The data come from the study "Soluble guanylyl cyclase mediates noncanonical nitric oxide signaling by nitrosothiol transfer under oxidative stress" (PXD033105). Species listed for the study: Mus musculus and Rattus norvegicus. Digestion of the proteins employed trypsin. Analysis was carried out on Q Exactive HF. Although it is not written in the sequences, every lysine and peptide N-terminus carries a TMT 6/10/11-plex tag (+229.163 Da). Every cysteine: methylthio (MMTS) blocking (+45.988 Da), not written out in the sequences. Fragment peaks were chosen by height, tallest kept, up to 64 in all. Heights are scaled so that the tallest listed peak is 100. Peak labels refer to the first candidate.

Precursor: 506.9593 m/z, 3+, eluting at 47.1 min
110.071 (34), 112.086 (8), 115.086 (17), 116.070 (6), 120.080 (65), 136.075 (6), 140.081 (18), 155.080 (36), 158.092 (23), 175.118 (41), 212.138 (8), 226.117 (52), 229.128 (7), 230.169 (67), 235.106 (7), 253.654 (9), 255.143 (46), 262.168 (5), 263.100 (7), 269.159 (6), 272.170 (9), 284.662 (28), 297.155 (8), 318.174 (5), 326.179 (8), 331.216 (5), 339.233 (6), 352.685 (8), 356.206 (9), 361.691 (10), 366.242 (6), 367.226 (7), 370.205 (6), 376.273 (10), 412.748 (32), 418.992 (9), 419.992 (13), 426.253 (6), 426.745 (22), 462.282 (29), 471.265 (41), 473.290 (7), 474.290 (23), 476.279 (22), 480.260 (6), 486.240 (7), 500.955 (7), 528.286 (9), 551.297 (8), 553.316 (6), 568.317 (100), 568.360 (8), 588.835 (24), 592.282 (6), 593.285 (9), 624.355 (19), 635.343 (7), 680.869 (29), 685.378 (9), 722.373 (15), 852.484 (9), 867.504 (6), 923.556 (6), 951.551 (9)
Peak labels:
ion	m/z
y1+	175.118
y2+	272.170
y5+	471.265
y6+	568.317
y6++	284.662
y9+	867.504
b1+	367.226
b2++	262.168
b4++	370.205
b5+	852.484
b5++	426.745
b6+	951.551
b6++	476.279
b8++	553.316
b9++	588.835
b10++	624.355
y1-NH3+	158.092
y2-NH3+	255.143
y3-NH3+	326.179
b2-NH3++	253.654
b3-NH3+	635.343
b3-NH3++	318.174
b4-NH3+	722.373
b4-NH3++	361.691
a1+	339.233
a6+	923.556
precursor-H2O+++	500.955
PG internal	155.080
PGA internal	226.117
PGAA internal	297.155
imm. H	110.071
imm. R-NH3	112.086
whole tag	230.169
Possible identities: {"HRESLVPGAAPR": "high, 99%"}
PTMs: only the fixed ones
Molecular formula: C63[13C]4H112N21[15N]O18
Precursor mass error: -4.5 ppm
Share of listed intensity explained: 64%
Backbone bonds with an ion: 11 of 11
Precursor neutral mass: 1517.856 Da